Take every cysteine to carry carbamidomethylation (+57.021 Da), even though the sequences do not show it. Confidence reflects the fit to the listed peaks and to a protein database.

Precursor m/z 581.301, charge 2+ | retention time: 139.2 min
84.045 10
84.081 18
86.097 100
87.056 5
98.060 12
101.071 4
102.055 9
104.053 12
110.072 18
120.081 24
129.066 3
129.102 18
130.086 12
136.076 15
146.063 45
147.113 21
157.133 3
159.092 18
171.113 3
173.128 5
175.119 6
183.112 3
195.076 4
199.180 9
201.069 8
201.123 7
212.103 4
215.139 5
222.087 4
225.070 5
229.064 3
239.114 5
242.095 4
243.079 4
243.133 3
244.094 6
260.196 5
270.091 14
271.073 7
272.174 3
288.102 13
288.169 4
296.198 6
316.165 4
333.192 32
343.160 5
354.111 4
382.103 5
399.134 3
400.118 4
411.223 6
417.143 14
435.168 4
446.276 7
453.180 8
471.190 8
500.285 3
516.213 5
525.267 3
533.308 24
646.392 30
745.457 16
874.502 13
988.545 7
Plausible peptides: {"(ac)-MNEVISLWK": "70%", "none of these": "30%"}
Measured neutral mass: 1160.587 Da
Annotated peaks:
86.097 immonium L/I
146.063 a(1)
333.192 y(2)
646.392 y(5)
533.308 y(4)
147.113 y(1)
84.081 immonium K-NH3
159.092 immonium W
129.102 y(1)-H2O
745.457 y(6)
417.143 b(3)
270.091 b(2)-H2O
288.102 b(2)
874.502 y(7)
130.086 y(1)-NH3
104.053 immonium M
84.045 immonium E-H2O
102.055 immonium E
271.073 b(2)-NH3
446.276 y(3)
988.545 y(8)
201.123 int IS
244.094 int NE
343.160 int NEV
87.056 immonium N
516.213 b(4)
173.128 int IS-CO
400.118 b(3)-NH3
316.165 y(2)-NH3
399.134 b(3)-H2O
500.285 int ISLW
183.112 int IS-H2O

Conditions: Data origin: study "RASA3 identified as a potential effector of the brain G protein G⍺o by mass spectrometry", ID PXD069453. The sample was obtained from Mus musculus. Whole brain lysate pretreated with GDP or GTPγS; anti-Gαo or control IgG crosslinked-bead IP; short SDS-PAGE gel plug, in-gel trypsin digestion; nanoACQUITY UPLC C18, Q Exactive Plus DDA HCD. Experimental condition: material: whole brain lysate immunoprecipitate; treatment: anti-Gαo IP, GDP; dose: 100 µM nucleotide; extract: gel plug in-gel tryptic digest. The peptides come from proteins digested with trypsin. For these measurements the instrument was Q Exactive Plus.